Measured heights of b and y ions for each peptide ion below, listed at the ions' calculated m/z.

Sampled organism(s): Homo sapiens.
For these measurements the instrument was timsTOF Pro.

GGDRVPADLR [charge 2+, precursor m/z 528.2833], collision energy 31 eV
230.0771	3	b3
288.2030	100	y2
386.1783	17	b4
403.2299	12	y3
474.2671	4	y4
485.2467	16	b5
571.3198	40	y5
582.2994	10	b6
653.3365	22	b7
670.3882	17	y6
768.3635	84	b8
881.4476	17	b9

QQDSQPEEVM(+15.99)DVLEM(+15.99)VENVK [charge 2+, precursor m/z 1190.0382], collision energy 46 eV
360.2242	47	y3
372.1514	100	b3
459.1834	48	b4
489.2667	53	y4
587.2420	52	b5
588.3351	52	y5
735.3705	24	y6
813.3373	24	b7
864.4131	55	y7
977.4972	11	y8
1076.5657	35	y9
1191.5925	44	y10
1402.5791	73	b12
1437.6964	10	y12
1695.7816	11	y14

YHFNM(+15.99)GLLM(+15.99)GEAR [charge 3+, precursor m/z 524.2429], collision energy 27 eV
346.6734	100	y6++
432.2201	69	y4
448.1979	34	b3
562.2408	48	b4
579.2555	94	y5
692.3396	60	y6
766.2977	33	b6

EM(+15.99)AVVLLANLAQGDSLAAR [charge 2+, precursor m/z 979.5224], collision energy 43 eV
246.1561	16	y2
277.0853	25	b2
317.1932	20	y3
348.1224	46	b3
430.2773	22	y4
447.1908	57	b4
517.3093	42	y5
546.2592	100	b5
632.3362	13	y6
659.3433	55	b6
689.3577	51	y7
772.4274	63	b7
817.4163	46	y8
843.4645	36	b8
888.4534	62	y9
957.5074	39	b9
1001.5374	31	y10
1070.5914	30	b10
1115.5803	52	y11
1141.6285	9	b11
1186.6174	41	y12
1269.6871	12	b12
1299.7015	11	y13
1326.7086	13	b13
1412.7856	19	y14
1511.8540	20	y15
1681.9596	5	y17

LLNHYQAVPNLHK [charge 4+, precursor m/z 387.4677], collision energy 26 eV
284.1717	88	y2
397.2558	57	y3
478.2773	84	b4
511.2987	99	y4
608.3515	55	y5
641.3406	60	b5
707.4199	45	y6
840.4363	100	b7

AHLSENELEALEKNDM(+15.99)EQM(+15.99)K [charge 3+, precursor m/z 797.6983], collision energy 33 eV
209.1033	100	b2
322.1874	66	b3
447.7194	43	b8++
512.2407	69	b9++
684.8103	53	y11++
698.2848	49	y5
781.3475	47	b7
813.3117	22	y6
847.4050	42	b15++
894.4316	57	b8
927.3547	47	y7
985.4440	49	b17++
991.9377	39	y16++
1023.4742	30	b9
1035.4537	58	y17++
1049.4733	60	b18++
1055.4496	39	y8
1091.9957	87	y18++
1094.5112	20	b10
1122.9910	50	b19++
1207.5953	11	b11
1297.5763	11	y10

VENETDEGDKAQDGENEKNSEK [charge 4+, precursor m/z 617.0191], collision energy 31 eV
343.1612	54	b3
363.1874	68	y3
424.7090	66	y7++
477.2303	52	y4
517.7411	63	y9++
575.2546	10	y10++
594.7544	87	b11++
605.3253	62	y5
639.2839	50	y11++
674.8024	100	y12++
734.3679	43	y6
796.3633	10	y14++
824.8741	96	y15++
848.4108	27	y7
874.3425	33	b8
889.3954	57	y16++
946.9089	28	y17++
997.4327	70	y18++
1034.4749	31	y9
1061.9540	55	y19++
1149.5018	20	y10
1277.5604	11	y11
1348.5975	69	y12

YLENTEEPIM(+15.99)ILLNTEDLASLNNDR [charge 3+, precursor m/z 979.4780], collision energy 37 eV
277.1547	30	b2
404.1888	22	y3
406.1973	48	b3
518.2318	100	y4
520.2402	41	b4
573.7729	63	y10++
621.2878	53	b5
624.2968	44	y11++
631.3158	72	y5
681.3182	37	y12++
718.3478	91	y6
737.8602	52	y13++
750.3304	25	b6
789.3849	84	y7
794.4023	48	y14++
850.9443	66	y15++
879.3730	78	b7
902.4690	13	y8
924.4620	40	y16++
981.0040	40	y17++
1017.4960	42	y9
1029.5304	54	y18++
1089.5099	22	b9
1146.5386	51	y10
1236.5453	9	b10
1266.1183	41	y22++
1349.6294	44	b11
1474.7133	19	y13
1575.7975	9	b13

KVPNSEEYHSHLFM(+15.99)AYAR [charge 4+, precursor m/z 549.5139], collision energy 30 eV
228.1707	34	b2
409.2194	22	y3
439.2664	18	b4
480.2565	100	y4
512.7553	58	y8++
526.2984	4	b5
542.7565	21	b9++
556.2713	32	y9++
586.2725	37	b10++
624.8008	17	y10++
627.2919	34	y5
655.3409	9	b6
706.3324	31	y11++
711.3441	17	b12++
770.8537	23	y12++
774.3604	34	y6
835.3750	18	y13++
878.8911	18	y14++
887.4444	20	y7
935.9125	20	y15++
1024.5033	4	y8
1111.5353	9	y9

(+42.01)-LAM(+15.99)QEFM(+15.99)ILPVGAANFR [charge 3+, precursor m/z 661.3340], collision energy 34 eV
322.1874	27	y2
374.1744	29	b3
416.2272	32	y8++
436.2303	14	y3
502.2330	19	b4
507.2674	34	y4
578.3045	29	y5
631.2756	69	b5
635.3260	43	y6
676.3632	18	y12++
734.3944	42	y7
778.3440	27	b6
831.4471	100	y8
925.3794	21	b7
944.5312	13	y9
1204.6506	6	y11

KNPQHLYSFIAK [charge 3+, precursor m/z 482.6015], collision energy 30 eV
218.1499	57	y2
243.1452	59	b2
303.1613	39	b5++
331.2340	33	y3
340.1979	19	b3
359.7034	29	b6++
441.2350	80	b7++
468.2565	49	b4
478.3024	25	y4
489.7740	44	y8++
553.8033	32	y9++
558.2853	46	b9++
565.3344	31	y5
602.3297	60	y10++
605.3154	68	b5
650.3458	19	b11++
659.3511	52	y11++
718.3995	11	b6
728.3978	100	y6
841.4818	40	y7
881.4628	29	b7
968.4948	18	b8
978.5407	27	y8
1106.5994	19	y9
1115.5632	12	b9